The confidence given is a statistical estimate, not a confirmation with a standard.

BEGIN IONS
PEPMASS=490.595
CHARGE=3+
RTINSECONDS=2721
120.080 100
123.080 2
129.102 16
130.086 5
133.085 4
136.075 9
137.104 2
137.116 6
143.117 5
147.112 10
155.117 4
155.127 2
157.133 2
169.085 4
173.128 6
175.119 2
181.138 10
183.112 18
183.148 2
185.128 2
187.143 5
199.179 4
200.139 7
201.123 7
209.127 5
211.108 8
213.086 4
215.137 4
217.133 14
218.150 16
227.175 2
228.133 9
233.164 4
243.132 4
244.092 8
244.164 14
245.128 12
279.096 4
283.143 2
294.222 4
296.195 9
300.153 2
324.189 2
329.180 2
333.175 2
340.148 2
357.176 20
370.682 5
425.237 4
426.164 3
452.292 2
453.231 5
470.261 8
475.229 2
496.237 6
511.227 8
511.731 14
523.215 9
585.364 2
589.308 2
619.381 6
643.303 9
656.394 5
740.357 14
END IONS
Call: LNEILFPFYDAK - almost certain
Elemental formula: C72H104N14O19; Matched intensity: 66%; From protein: 1-phosphatidylinositol 4,5-bisphosphate phosphodiesterase beta-4 (PLCB4, Q15147); Protein positions: 255-266; Neutral mass: 1468.763 Da; Order taken from the database: L1-N2, L5-F6
Peak annotations:
ion	m/z
imm F	120.08
y1-H2O	129.10
y1-NH3	130.09
imm Y	136.08
y1	147.11
internal IL-CO	199.18
a2	200.14
y2-NH3	201.12
b2-NH3	211.11
internal EI-CO	215.14
internal FP-CO	217.13
y2	218.15
internal IL	227.18
b2	228.13
internal EI	243.13
internal NE	244.09
internal FP	245.13
internal YD	279.10
a3	329.18
y3	333.18
b3-NH3	340.15
b3	357.18
y6++	370.68
internal FYD	426.16
b4-NH3	453.23
b4	470.26
y4	496.24
internal PFYD	523.22
y5	643.30
y6	740.36

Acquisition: Sample species: Homo sapiens. Recorded for this sample: material: primary proximal tubular epithelial cells; method: SILAC spike-in (heavy reference), Q Exactive. Which fragmentation method? HCD.